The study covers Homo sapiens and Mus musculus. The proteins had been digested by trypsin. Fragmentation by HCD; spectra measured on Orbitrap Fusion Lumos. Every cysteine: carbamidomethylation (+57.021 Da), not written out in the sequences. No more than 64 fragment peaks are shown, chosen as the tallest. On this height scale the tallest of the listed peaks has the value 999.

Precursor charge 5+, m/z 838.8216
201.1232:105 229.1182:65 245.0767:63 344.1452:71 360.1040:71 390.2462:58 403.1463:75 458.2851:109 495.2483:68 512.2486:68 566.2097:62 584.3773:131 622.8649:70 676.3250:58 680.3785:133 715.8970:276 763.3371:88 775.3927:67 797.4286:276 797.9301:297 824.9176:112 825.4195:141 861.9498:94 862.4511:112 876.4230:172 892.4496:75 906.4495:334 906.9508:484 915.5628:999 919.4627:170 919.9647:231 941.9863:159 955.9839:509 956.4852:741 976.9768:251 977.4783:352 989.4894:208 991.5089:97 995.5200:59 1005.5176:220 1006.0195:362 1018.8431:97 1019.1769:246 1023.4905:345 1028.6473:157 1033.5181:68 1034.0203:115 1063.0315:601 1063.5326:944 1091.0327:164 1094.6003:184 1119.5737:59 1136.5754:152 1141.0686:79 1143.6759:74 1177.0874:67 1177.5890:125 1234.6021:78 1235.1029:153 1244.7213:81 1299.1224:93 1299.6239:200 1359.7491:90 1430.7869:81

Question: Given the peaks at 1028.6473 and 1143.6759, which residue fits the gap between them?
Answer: The difference is 115.0286, which corresponds to aspartate (D), residue mass 115.0269.

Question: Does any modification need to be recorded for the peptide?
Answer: No, nothing to report.

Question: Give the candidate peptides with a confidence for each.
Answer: AYERNELFLPGRMAYVVDLDDEYADTDIPTTLIRSK [confident, 99%]

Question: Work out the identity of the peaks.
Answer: y8 = 915.5628 | b18^2+ iso1 = 1063.5326 | b16^2+ iso1 = 956.4852 | b18^2+ = 1063.0315 | b16^2+ = 955.9839 | b15^2+ iso1 = 906.9508 | b17^2+ iso1 = 1006.0195 | y17^2+ iso1 = 977.4783 | b8 = 1023.4905 | b15^2+ = 906.4495 | y14^2+ iso1 = 797.9301 | y14^2+ = 797.4286 | y13^2+ = 715.8970 | y17^2+ = 976.9768 | y27^3+ iso1 = 1019.1769 | y16^2+ iso1 = 919.9647 | b17^2+ = 1005.5176 | b22^2+ iso1 = 1299.6239 | b7 = 876.4230 | y16^2+ = 919.4627 | y19^2+ = 1091.0327 | y9 = 1028.6473 | b21^2+ iso1 = 1235.1029 | b9 = 1136.5754 | b14^2+ iso1 = 825.4195 | y12^2+ = 680.3785 | b20^2+ iso1 = 1177.5890 | y18^2+ iso1 = 1034.0203 | y15^2+ iso1 = 862.4511 | b14^2+ = 824.9176 | y8^2+ = 458.2851 | int. DL-28 = 201.1232 | y27^3+ = 1018.8431 | y15^2+ = 861.9498 | b22^2+ = 1299.1224 | y12 = 1359.7491 | b6 = 763.3371 | y11 = 1244.7213 | y13 = 1430.7869 | b21^2+ = 1234.6021 | int. ADTD = 403.1463 | y10 = 1143.6759 | int. DLD = 344.1452 | int. DDE = 360.1040 | y11^2+ = 622.8649 | b8^2+ = 512.2486 | y18^2+ = 1033.5181 | b20^2+ = 1177.0874 | int. DL = 229.1182 | int. DE = 245.0767 | b19^2+ = 1119.5737 | y3 = 390.2462 | int. PGRMAY = 676.3250

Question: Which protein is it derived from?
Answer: Protein Red (IK, Q13123, Homo sapiens), residues 225 to 260.

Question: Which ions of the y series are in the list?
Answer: y3, y8, y9, y10, y11, y12, y13, y14, y15, y16, y17, y18, y19 and y27.

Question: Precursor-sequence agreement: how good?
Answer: The m/z should be 838.8208 in theory, so the error is +0.9 ppm.

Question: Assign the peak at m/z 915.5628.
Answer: Assignment for m/z 915.5628: y8, i.e. the last 8 residues (PTTLIRSK), charge 1+.